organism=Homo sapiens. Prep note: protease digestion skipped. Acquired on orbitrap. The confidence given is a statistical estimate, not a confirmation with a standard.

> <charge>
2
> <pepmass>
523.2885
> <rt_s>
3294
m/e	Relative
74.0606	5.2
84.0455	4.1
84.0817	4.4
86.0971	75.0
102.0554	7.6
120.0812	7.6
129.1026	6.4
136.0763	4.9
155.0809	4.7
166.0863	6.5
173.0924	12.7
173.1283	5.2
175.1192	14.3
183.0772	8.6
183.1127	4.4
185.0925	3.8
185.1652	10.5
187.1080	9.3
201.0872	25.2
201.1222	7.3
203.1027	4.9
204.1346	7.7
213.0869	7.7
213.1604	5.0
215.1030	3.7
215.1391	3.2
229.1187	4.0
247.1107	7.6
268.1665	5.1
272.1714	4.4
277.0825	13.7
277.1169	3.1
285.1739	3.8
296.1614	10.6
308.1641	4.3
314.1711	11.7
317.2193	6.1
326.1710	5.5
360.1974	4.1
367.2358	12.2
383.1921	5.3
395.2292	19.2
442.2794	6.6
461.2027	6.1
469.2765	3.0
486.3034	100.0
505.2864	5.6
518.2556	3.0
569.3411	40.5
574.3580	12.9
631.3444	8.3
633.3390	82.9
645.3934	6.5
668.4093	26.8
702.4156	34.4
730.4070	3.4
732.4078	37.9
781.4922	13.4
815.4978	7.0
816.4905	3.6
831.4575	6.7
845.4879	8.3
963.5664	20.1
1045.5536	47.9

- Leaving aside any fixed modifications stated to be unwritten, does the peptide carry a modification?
  Yes, report oxidation on M5.

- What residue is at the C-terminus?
  Arginine, symbol R.

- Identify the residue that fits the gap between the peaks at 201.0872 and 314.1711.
  Peak-to-peak difference 113.0839; matches leucine or isoleucine (L/I), residue mass 113.0841.

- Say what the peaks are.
  - y1+, 175.12
- y4+, 486.30
- y5+, 633.34
- y6+, 732.41
- y7+, 845.49
- b2+, 201.09
- b3+, 314.17
- y4-NH3+, 469.28
- y5-CH4SO+, 569.34
- y5-H2O++, 308.16
- y6-CH4SO+, 668.41
- y7-CH4SO+, 781.49
- b2-H2O+, 183.08
- b3-H2O+, 296.16
- b4-H2O+, 395.23
- a1+, 102.06
- a2+, 173.09
- int LV-CO, 185.17
- int LV, 213.16
- int TL, 215.14
- int VM(ox), 247.11
- int LVM(ox), 360.20
- imm. T, 74.06
- imm. E-H2O, 84.05
- imm. L/I, 86.10

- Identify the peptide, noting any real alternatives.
  * EALVM(ox)PTLR [very strong]
Probably co-isolated: DVTVIVEDR, charge 2, m/z 523.28; its peaks: b2+ 215.10, y4+ 518.26, y5+ 631.34, y6+ 730.41, y7+ 831.46